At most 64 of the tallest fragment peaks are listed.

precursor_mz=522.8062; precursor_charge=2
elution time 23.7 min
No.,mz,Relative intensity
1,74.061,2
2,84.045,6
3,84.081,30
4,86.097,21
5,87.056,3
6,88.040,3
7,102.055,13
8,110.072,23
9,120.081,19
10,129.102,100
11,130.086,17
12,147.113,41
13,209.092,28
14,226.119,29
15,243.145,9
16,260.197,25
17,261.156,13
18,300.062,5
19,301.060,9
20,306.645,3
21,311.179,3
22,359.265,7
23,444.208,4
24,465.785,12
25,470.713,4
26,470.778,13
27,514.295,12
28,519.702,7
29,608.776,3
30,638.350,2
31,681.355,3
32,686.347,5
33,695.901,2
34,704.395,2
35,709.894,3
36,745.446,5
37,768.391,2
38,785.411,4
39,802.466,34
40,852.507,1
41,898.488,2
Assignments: y1 147.11; y2 260.20; y3 359.27; y7 745.45; y8 802.47; y9^2 465.79; b2 243.15; b7 686.35; b8 785.41; y1-H2O 129.10; y1-NH3 130.09; b2-NH3 226.12; b8-NH3 768.39; a1 87.06; p-NH3^2 514.30; Imm-T 74.06; Imm-E-H2O 84.05; Imm-K-NH3 84.08; Imm-L/I 86.10; Imm-E 102.06
Match: NKGGETVVLK, 99%
Mods: none
Molecular formula: C45H81N13O15
Calculated monoisotopic mass: 1043.5975 Da
Precursor error: +0.3 ppm
Explained intensity: 71%
Bonds covered: 6 of 9
Source protein: Probable JmjC domain-containing histone demethylation protein 2C (Jmjd1c, Q69ZK6)
Position in protein: 2061-2070
Residues the ladder does not order: G4-V7

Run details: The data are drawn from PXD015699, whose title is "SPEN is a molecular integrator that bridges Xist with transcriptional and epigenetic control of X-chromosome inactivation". Taxon: Mus musculus. Sample details: material: nuclear extract; extract: GFP-trap immunoprecipitate. The proteins had been digested by trypsin. The mass spectrometer used was Q Exactive HF-X, with HCD as the fragmentation method.